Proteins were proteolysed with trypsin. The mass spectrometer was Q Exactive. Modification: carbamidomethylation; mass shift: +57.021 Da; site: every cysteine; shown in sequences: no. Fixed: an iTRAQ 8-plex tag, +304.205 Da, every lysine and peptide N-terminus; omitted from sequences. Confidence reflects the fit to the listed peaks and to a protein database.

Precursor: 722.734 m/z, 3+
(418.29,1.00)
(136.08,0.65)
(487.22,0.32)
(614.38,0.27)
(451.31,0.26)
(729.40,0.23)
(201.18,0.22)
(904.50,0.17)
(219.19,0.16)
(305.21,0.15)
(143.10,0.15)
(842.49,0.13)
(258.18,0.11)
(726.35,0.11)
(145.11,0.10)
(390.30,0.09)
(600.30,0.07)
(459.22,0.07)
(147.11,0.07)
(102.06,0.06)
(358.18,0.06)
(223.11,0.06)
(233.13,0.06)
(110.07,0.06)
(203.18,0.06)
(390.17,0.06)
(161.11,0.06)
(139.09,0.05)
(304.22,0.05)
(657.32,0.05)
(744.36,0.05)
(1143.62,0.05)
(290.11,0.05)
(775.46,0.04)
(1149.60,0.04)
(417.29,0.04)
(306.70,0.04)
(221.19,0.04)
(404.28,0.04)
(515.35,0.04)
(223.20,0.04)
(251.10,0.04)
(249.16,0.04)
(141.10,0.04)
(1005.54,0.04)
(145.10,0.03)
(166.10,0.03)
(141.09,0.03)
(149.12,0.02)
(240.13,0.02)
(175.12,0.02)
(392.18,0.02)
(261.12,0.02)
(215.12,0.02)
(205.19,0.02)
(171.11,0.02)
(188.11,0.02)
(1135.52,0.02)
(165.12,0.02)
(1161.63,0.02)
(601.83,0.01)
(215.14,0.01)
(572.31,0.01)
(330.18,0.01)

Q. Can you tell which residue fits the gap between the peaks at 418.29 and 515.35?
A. Gap 97.06: proline (P), residue mass 97.05.

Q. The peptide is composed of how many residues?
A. Its length is 13 residues.

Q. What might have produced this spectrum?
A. LPPYELGSYLDYK
Probability correct: 99%
Alternative assignments: nothing close

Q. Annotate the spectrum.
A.
* 102.06 = immonium E
* 136.08 = immonium Y
* 171.11 = int LG
* 305.21 = intact tag
* 358.18 = int PPY
* 390.17 = int PYE
* 390.30 = a1+
* 392.18 = int YLD
* 418.29 = b1+
* 451.31 = y1+
* 487.22 = int PPYE
* 515.35 = b2+
* 600.30 = int PPYEL
* 614.38 = y2+
* 657.32 = int PPYELG
* 729.40 = y3+
* 775.46 = b4+
* 842.49 = y4+
* 904.50 = b5+
* 1005.54 = y5+
* 1143.62 = b8-H2O+
* 1149.60 = y7+
* 1161.63 = b8+

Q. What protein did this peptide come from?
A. Putative regulator of complement activation group 2 gene 1 (RCA2.1, A0A3Q9VGD5), residues 227 to 239.

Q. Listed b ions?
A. b1, b2, b4, b5 and b8.

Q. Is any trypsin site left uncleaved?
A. None.

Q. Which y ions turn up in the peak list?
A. y1, y2, y3, y4, y5 and y7.